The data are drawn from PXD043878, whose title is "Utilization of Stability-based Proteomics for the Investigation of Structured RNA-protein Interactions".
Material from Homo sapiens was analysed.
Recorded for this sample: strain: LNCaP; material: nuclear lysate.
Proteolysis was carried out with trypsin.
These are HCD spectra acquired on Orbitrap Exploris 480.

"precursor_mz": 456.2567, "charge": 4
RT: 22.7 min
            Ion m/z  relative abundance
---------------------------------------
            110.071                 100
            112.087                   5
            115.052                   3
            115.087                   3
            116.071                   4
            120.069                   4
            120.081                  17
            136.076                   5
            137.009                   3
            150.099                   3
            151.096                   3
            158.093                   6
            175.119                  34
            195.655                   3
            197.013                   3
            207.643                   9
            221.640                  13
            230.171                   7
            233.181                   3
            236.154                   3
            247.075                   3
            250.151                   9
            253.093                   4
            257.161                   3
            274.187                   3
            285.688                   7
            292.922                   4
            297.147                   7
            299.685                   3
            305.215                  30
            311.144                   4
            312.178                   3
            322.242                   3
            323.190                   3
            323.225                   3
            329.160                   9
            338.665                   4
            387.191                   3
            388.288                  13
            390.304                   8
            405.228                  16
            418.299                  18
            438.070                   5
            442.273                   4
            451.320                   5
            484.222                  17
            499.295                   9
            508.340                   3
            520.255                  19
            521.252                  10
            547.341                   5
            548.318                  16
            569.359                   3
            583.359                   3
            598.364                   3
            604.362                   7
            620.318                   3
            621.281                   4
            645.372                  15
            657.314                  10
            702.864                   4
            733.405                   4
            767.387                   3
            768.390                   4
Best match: [TMTpro]-IEGEK[TMTpro]HDMVR, 0.99
Chemical formula: C66[13C]14H134N18[15N]4O23S; Monoisotopic mass: 1821.0064 Da; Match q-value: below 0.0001; Protein match: Beta-catenin-like protein 1 (CTNNBL1, Q8WYA6); Protein's organism: Homo sapiens; Precursor neutral mass: 1820.998 Da; Order not shown by the fragments: none
Fragment ions: y1+ at 175.119; y2+ at 274.187; y3+ at 405.228; y4+ at 520.255; y5+ at 657.314; y5++ at 329.160; y9++ at 702.864; b1+ at 418.299; b2+ at 547.341; b3+ at 604.362; b4+ at 733.405; b5++ at 583.359; y1-NH3+ at 158.093; y2-NH3+ at 257.161; a1+ at 390.304; internal DM at 247.075; internal HD at 253.093; imm(H) at 110.071; imm(R-NH3) at 112.087; intact tag at 305.215